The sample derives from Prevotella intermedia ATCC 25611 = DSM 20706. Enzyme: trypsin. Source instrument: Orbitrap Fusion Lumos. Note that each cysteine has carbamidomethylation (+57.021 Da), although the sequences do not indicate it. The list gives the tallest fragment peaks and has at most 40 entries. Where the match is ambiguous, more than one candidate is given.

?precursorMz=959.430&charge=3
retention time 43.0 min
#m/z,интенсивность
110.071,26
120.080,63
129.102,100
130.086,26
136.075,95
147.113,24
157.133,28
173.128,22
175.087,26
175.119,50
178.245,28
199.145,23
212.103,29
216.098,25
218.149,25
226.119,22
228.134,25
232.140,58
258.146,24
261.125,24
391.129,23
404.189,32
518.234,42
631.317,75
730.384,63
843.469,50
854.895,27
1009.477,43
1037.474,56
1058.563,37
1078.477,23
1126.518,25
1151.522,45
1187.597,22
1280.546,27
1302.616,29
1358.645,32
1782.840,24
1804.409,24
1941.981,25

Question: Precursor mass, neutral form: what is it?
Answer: With 1.00728 as the proton mass, (m/z − 1.00728) × 3 = 2875.268 Da.

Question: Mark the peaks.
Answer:
175.119,y1+ +R
232.140,y2+ +G
404.189,y4+ +GD
518.234,y5+ +N
631.317,y6+ +I
730.384,y7+ +V
843.469,y8+ +L
1058.563,y10+ +SQ
1187.597,y11+ +E
1302.616,y12+ +D
1037.474,b8+
1151.522,b9+ +N
1280.546,b10+ +E
173.128,a2+
1009.477,a8+
216.098,int. SQ
228.134,int. LN
391.129,int. NEM(ox)
120.080,immonium F
136.075,immonium Y

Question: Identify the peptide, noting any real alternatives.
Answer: SIDRCEYLNEM(ox)FDESQLVINGDGR
Estimated confidence: 0.99

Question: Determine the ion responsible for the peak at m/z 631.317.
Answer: Identity of m/z 631.317: y6+ - the last 6 residues (INGDGR), charge 1+.

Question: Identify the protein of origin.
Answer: Trk system potassium uptake protein TrkA (CTM62_06495, A0A1P8JIA8), residues 260 to 283; the same sequence is also encoded elsewhere (other genes: 2).

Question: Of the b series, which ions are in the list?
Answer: b8, b9 and b10.

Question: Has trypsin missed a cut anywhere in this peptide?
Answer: 1, C-terminal to R4.